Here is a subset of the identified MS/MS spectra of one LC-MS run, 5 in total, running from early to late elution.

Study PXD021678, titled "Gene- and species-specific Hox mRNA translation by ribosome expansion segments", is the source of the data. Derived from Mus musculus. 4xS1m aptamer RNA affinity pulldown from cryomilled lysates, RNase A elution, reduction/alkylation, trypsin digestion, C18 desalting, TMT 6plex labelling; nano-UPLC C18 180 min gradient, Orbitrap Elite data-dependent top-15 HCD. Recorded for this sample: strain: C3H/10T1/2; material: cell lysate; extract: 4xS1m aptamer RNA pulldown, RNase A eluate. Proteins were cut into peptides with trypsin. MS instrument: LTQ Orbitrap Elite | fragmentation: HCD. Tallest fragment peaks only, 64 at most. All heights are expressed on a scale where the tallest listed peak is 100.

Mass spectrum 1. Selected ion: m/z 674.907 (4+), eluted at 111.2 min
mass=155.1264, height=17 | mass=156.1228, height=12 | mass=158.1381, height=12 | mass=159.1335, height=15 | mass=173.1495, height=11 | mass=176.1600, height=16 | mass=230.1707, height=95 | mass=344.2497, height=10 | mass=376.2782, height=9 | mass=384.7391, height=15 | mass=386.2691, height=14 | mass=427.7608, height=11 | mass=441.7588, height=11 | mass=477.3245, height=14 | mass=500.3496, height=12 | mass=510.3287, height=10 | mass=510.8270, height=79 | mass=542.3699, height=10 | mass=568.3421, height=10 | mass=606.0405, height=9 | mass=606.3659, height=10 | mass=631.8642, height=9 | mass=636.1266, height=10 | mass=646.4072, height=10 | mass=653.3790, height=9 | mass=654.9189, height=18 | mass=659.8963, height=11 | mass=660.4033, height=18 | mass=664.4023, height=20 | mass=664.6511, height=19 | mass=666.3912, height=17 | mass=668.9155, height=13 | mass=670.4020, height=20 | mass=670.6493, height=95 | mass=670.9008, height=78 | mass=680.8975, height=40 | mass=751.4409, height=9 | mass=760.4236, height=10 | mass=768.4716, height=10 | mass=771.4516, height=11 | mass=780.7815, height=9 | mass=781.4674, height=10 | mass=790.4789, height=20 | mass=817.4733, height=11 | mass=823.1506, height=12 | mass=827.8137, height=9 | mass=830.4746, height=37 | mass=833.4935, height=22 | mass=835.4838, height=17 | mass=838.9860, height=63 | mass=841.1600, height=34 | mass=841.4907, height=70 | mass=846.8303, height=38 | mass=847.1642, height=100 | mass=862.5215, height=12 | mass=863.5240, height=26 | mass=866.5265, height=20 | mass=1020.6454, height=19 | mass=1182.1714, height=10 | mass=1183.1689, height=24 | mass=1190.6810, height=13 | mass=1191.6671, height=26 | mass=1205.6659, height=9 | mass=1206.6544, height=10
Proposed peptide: [+229.1629]-RRPENPK[+229.1629]PQDGK[+229.1629]ETK[+229.1629]
Assignment confidence: 0.99
Close rivals: nothing close
Share of listed intensity explained: 47%
What each peak is: 376.2782 is y1 +K[+229.1629] | 477.3245 is y2 +T | 606.3659 is y3 +E | 1020.6454 is y5 +GK[+229.1629] | 510.8270 is y5^2+ | 568.3421 is y6^2+ +D | 680.8975 is y8^2+ +PQ | 386.2691 is b1 +[+229.1629]-R | 542.3699 is b2 +R | 768.4716 is b4 +PE | 384.7391 is b4^2+ | 441.7588 is b5^2+ +N | 668.9155 is b7^2+ +PK[+229.1629] | 781.4674 is b9^2+ +PQ | 838.9860 is b10^2+ +D | 751.4409 is b4-NH3 | 660.4033 is b7-NH3^2+ | 830.4746 is b10-NH3^2+ | 670.4020 is precursor-H2O^4+ | 670.6493 is precursor-NH3^4+ | 230.1707 is intact tag | 670.9008 is precursor-NH3^4+ isotope

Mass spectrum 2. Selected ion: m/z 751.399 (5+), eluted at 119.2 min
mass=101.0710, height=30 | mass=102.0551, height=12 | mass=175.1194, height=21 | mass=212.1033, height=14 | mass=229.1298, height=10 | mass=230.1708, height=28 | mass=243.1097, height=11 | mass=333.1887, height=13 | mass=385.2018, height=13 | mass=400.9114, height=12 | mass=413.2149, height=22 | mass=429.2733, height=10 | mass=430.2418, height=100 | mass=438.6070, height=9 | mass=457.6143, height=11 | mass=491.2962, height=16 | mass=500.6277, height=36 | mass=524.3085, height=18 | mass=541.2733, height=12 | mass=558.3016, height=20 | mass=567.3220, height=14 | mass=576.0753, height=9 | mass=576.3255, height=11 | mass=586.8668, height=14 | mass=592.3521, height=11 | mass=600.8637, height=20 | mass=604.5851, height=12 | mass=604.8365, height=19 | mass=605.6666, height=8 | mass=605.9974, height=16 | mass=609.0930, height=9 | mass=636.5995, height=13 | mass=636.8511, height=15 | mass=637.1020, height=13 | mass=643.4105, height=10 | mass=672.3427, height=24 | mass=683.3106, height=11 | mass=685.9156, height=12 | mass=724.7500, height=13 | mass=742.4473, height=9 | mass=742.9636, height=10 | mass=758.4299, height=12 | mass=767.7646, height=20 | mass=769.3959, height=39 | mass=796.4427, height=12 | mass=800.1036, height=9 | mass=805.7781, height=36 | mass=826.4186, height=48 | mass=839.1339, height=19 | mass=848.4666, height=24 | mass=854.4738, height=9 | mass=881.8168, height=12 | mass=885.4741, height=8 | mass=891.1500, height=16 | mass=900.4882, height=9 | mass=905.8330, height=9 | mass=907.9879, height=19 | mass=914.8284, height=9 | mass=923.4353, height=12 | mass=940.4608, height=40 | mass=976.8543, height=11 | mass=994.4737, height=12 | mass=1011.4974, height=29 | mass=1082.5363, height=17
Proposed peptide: [+229.1629]-GPARPRPAPAIGEAEDK[+229.1629]ENQQAANGPNQPSAR
Assignment confidence: 0.99
Close rivals: nothing close
Share of listed intensity explained: 74%
What each peak is: 175.1194 is y1 +R | 333.1887 is y3 +SA | 430.2418 is y4 +P | 558.3016 is y5 +Q | 672.3427 is y6 +N | 769.3959 is y7 +P | 385.2018 is y7^2+ | 826.4186 is y8 +G | 940.4608 is y9 +N | 1011.4974 is y10 +A | 1082.5363 is y11 +A | 600.8637 is b10^2+ | 400.9114 is b10^3+ | 438.6070 is b11^3+ +I | 685.9156 is b12^2+ +G | 457.6143 is b12^3+ | 500.6277 is b13^3+ +E | 524.3085 is b14^3+ +A | 567.3220 is b15^3+ +E | 907.9879 is b16^2+ +D | 605.6666 is b16^3+ | 724.7500 is b17^3+ +K[+229.1629] | 767.7646 is b18^3+ +E | 805.7781 is b19^3+ +N | 848.4666 is b20^3+ +Q | 891.1500 is b21^3+ +Q | 914.8284 is b22^3+ +A | 229.1298 is y2-NH3 | 413.2149 is y4-NH3 | 541.2733 is y5-NH3 | 923.4353 is y9-NH3 | 994.4737 is y10-NH3 | 592.3521 is b10-NH3^2+ | 212.1033 is internal-PN | 243.1097 is internal-NQ | 101.0710 is imm(Q) | 102.0551 is imm(E) | 230.1708 is intact tag | 605.9974 is b16^3+ isotope

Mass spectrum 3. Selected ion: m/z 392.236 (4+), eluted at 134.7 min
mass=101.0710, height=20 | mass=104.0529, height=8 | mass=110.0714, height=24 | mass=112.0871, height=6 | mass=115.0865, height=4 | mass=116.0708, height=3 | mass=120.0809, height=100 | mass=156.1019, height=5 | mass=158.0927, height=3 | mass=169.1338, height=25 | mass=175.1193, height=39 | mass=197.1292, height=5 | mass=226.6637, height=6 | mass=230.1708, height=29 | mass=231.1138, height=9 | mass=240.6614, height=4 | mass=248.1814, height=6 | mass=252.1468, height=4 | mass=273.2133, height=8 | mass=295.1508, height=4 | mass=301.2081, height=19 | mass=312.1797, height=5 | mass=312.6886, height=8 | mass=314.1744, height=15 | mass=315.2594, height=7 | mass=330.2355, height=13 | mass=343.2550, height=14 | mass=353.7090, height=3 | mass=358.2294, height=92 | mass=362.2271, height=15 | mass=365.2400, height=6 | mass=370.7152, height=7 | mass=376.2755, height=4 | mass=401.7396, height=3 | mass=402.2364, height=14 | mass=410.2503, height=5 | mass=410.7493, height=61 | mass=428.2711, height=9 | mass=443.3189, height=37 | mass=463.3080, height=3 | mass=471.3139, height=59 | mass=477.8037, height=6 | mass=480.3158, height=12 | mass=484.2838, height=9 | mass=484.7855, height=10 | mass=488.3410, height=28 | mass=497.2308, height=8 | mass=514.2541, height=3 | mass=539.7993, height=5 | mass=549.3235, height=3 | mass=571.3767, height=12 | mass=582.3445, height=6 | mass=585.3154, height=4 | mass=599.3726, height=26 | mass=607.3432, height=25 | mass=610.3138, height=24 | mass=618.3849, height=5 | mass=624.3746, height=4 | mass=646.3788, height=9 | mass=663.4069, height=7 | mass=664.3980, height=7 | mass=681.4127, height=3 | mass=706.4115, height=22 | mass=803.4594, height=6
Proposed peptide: [+229.1629]-AGLQFPVGRVHR
Assignment confidence: 0.99
Close rivals: nothing close
Share of listed intensity explained: 76%
What each peak is: 175.1193 is y1 +R | 312.1797 is y2 +H | 624.3746 is y5 +GRV | 312.6886 is y5^2+ | 362.2271 is y6^2+ +V | 410.7493 is y7^2+ +P | 484.2838 is y8^2+ +F | 301.2081 is b1 +[+229.1629]-A | 358.2294 is b2 +G | 471.3139 is b3 +L | 599.3726 is b4 +Q | 158.0927 is y1-NH3 | 295.1508 is y2-NH3 | 607.3432 is y5-NH3 | 706.4115 is y6-NH3 | 353.7090 is y6-NH3^2+ | 803.4594 is y7-NH3 | 402.2364 is y7-NH3^2+ | 539.7993 is y9-NH3^2+ | 582.3445 is b4-NH3 | 273.2133 is a1 | 330.2355 is a2 | 443.3189 is a3 | 571.3767 is a4 | 169.1338 is internal-PV-CO | 197.1292 is internal-PV | 410.2503 is internal-PVGR | 646.3788 is internal-PVGRVH | 101.0710 is imm(Q) | 110.0714 is imm(H) | 112.0871 is imm(R-NH3) | 120.0809 is imm(F) | 230.1708 is intact tag | 484.7855 is y8^2+ isotope

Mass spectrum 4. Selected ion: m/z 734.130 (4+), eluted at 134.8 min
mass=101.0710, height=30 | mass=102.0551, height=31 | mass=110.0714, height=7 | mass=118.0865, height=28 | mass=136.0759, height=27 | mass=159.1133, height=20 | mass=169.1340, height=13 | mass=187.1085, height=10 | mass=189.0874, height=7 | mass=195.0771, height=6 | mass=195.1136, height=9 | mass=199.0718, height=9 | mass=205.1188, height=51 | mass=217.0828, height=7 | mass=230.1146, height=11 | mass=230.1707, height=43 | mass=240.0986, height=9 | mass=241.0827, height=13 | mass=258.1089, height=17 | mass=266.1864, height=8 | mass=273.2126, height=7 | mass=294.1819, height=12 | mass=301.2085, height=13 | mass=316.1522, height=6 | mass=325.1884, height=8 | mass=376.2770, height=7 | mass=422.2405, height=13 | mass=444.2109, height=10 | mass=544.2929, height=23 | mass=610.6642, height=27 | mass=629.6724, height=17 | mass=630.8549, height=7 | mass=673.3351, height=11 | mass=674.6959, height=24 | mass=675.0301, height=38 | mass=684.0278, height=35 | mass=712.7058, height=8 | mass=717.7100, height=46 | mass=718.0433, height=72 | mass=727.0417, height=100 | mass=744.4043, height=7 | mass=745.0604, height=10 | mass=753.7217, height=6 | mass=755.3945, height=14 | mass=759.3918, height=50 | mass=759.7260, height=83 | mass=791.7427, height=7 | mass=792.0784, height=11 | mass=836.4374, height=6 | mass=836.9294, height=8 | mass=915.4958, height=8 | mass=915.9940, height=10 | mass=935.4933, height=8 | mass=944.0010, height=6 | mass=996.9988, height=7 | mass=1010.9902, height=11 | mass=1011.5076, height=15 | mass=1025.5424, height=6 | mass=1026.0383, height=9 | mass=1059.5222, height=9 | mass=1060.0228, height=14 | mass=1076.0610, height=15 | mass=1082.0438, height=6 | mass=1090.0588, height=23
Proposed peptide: [+229.1629]-AAGDETGAK[+229.1629]VERADGYEPPVQESV
Assignment confidence: 0.99
Close rivals: nothing close
Share of listed intensity explained: 69%
What each peak is: 118.0865 is y1 +V | 205.1188 is y2 +S | 755.3945 is y7 | 301.2085 is b1 +[+229.1629]-A | 544.2929 is b4 +AGD | 673.3351 is b5 +E | 744.4043 is b11^2+ | 915.4958 is b14^2+ +RAD | 610.6642 is b14^3+ | 944.0010 is b15^2+ +G | 629.6724 is b15^3+ | 1025.5424 is b16^2+ +Y | 684.0278 is b16^3+ | 1090.0588 is b17^2+ +E | 727.0417 is b17^3+ | 759.3918 is b18^3+ +P | 791.7427 is b19^3+ +P | 187.1085 is y2-H2O | 316.1522 is y3-H2O | 444.2109 is y4-H2O | 935.4933 is b15-NH3^2+ | 273.2126 is a1 | 189.0874 is internal-ES-CO | 195.1136 is internal-PP | 199.0718 is internal-ES-H2O | 217.0828 is internal-ES | 230.1146 is internal-TGA | 240.0986 is internal-QE-H2O | 258.1089 is internal-QE | 294.1819 is internal-PPV | 325.1884 is internal-PVQ | 422.2405 is internal-PPVQ | 101.0710 is imm(Q) | 102.0551 is imm(E) | 136.0759 is imm(Y) | 230.1707 is intact tag | 759.7260 is b18^3+ isotope | 792.0784 is b19^3+ isotope | 915.9940 is b14^2+ isotope | 1026.0383 is b16^2+ isotope

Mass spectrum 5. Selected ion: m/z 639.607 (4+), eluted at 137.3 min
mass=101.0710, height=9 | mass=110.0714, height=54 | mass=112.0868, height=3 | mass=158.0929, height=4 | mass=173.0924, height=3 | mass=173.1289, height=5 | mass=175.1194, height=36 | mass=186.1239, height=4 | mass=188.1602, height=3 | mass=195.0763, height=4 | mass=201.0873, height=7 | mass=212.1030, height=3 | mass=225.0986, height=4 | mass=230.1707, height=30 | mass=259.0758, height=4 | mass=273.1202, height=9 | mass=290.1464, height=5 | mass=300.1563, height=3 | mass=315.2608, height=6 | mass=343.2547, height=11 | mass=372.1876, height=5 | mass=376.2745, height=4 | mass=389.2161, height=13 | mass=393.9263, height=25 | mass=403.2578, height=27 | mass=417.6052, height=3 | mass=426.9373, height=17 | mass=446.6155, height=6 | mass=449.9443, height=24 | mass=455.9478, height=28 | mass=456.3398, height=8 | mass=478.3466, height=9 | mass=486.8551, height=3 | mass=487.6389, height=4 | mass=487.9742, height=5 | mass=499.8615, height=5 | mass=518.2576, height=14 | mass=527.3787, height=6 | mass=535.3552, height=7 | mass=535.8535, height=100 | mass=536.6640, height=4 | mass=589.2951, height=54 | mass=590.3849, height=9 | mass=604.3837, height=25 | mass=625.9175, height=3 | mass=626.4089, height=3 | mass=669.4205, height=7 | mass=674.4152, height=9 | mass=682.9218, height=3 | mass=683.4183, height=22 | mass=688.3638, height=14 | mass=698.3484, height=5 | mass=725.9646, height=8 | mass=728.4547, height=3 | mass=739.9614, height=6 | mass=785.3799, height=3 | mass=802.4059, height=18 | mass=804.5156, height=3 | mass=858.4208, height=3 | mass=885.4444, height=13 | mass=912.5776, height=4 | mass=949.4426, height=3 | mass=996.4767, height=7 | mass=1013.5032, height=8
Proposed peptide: [+229.1629]-IIAAK[+229.1629]DHASIQM[+15.9949]NVAEVDR
Assignment confidence: 0.99
Close rivals: nothing close
Share of listed intensity explained: 76%
What each peak is: 175.1194 is y1 +R | 290.1464 is y2 +D | 389.2161 is y3 +V | 518.2576 is y4 +E | 589.2951 is y5 +A | 688.3638 is y6 +V | 802.4059 is y7 +N | 949.4426 is y8 +M[+15.9949] | 343.2547 is b1 +[+229.1629]-I | 456.3398 is b2 +I | 527.3787 is b3 +A | 535.8535 is b6^2+ +AK[+229.1629]D | 604.3837 is b7^2+ +H | 403.2578 is b7^3+ | 426.9373 is b8^3+ +A | 683.4183 is b9^2+ +S | 455.9478 is b9^3+ | 739.9614 is b10^2+ +I | 158.0929 is y1-NH3 | 273.1202 is y2-NH3 | 372.1876 is y3-NH3 | 785.3799 is y7-NH3 | 885.4444 is y8-CH4SO | 1013.5032 is y9-CH4SO | 674.4152 is b9-H2O^2+ | 315.2608 is a1 | 173.0924 is internal-AE-CO | 201.0873 is internal-AE | 300.1563 is internal-VAE | 101.0710 is imm(Q) | 110.0714 is imm(H) | 112.0868 is imm(R-NH3) | 230.1707 is intact tag